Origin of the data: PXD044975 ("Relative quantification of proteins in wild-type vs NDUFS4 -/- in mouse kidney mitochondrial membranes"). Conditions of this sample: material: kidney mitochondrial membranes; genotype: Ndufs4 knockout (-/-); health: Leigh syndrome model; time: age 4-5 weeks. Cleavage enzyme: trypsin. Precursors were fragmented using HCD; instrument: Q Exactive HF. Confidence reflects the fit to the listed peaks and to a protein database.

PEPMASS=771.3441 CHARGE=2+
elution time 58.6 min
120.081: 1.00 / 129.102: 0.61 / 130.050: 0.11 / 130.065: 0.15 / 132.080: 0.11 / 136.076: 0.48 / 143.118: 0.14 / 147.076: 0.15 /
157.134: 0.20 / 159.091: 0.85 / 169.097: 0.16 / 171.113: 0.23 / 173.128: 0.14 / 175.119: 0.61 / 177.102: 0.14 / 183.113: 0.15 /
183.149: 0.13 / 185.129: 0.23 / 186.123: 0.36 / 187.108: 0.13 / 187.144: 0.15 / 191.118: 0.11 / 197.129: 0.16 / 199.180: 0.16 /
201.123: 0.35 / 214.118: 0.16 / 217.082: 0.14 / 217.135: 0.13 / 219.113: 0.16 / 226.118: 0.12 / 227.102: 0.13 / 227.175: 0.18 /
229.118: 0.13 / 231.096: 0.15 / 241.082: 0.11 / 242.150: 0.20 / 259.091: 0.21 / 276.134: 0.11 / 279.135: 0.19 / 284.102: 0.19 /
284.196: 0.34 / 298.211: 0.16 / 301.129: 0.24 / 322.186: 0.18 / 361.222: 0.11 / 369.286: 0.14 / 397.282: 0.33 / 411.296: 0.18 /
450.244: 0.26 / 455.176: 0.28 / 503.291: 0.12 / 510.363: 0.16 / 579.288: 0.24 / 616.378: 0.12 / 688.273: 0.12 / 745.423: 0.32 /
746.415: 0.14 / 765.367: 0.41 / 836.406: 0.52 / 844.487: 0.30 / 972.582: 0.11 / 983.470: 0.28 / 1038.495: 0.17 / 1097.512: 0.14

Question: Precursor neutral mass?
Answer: The value is 1540.674 Da, the product of (m/z − 1.00728) and 2.

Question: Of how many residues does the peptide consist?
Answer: Number of residues: 11.

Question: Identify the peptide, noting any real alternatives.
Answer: EEWNFAWEQFR
Confidence in the match: 0.99

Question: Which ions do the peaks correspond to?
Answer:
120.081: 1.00 imm. F / 129.102: 0.61 n/a / 130.050: 0.11 n/a / 130.065: 0.15 n/a / 132.080: 0.11 n/a / 136.076: 0.48 n/a / 143.118: 0.14 n/a / 147.076: 0.15 n/a /
157.134: 0.20 n/a / 159.091: 0.85 imm. W / 169.097: 0.16 n/a / 171.113: 0.23 n/a / 173.128: 0.14 n/a / 175.119: 0.61 y1 / 177.102: 0.14 n/a / 183.113: 0.15 n/a /
183.149: 0.13 n/a / 185.129: 0.23 n/a / 186.123: 0.36 n/a / 187.108: 0.13 n/a / 187.144: 0.15 n/a / 191.118: 0.11 n/a / 197.129: 0.16 n/a / 199.180: 0.16 n/a /
201.123: 0.35 n/a / 214.118: 0.16 n/a / 217.082: 0.14 n/a / 217.135: 0.13 n/a / 219.113: 0.16 n/a / 226.118: 0.12 n/a / 227.102: 0.13 n/a / 227.175: 0.18 n/a /
229.118: 0.13 n/a / 231.096: 0.15 a2 / 241.082: 0.11 b2-H2O / 242.150: 0.20 n/a / 259.091: 0.21 b2 / 276.134: 0.11 n/a / 279.135: 0.19 n/a / 284.102: 0.19 n/a /
284.196: 0.34 n/a / 298.211: 0.16 n/a / 301.129: 0.24 n/a / 322.186: 0.18 y2 / 361.222: 0.11 n/a / 369.286: 0.14 n/a / 397.282: 0.33 n/a / 411.296: 0.18 n/a /
450.244: 0.26 y3 / 455.176: 0.28 n/a / 503.291: 0.12 n/a / 510.363: 0.16 n/a / 579.288: 0.24 y4 / 616.378: 0.12 n/a / 688.273: 0.12 b5-H2O / 745.423: 0.32 n/a /
746.415: 0.14 n/a / 765.367: 0.41 y5 / 836.406: 0.52 y6 / 844.487: 0.30 n/a / 972.582: 0.11 n/a / 983.470: 0.28 y7 / 1038.495: 0.17 n/a / 1097.512: 0.14 y8

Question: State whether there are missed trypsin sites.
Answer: None present.

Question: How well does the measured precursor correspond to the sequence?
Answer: Calc. m/z 771.3440, error +0.1 ppm.

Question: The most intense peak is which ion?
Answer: m/z 120.081 is due to imm. F, that is, the immonium ion of phenylalanine.